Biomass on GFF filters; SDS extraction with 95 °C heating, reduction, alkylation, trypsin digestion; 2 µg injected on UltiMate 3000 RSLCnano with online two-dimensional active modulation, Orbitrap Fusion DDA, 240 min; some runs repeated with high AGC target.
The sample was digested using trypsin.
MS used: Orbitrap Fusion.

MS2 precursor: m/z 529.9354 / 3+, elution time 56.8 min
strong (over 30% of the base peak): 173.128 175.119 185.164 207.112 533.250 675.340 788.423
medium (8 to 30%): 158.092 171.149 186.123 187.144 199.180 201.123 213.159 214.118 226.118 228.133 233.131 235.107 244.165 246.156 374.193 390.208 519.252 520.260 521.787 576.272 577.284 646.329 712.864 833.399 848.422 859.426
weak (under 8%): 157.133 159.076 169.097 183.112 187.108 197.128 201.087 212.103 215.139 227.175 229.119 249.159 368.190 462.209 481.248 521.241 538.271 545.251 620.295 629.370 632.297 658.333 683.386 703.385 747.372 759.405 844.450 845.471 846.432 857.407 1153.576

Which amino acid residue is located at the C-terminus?
It is arginine (R).

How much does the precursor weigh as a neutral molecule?
First m/z − 1.00728, then × 3: 1586.784 Da.

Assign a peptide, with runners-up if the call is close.
YASINNHLGVEQSR
Confidence in the match: confident

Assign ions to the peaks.
y1-NH3 (158.092), y1 (175.119), a2 (207.112), b2 (235.107), y3 (390.208), y4 (519.252), y9^2 (520.260), y10^2 (577.284), y6 (675.340), y13^2 (712.864), y7 (788.423), y10 (1153.576)

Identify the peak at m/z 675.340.
Identity of m/z 675.340: y6 - the last 6 residues (GVEQSR), charge 1+.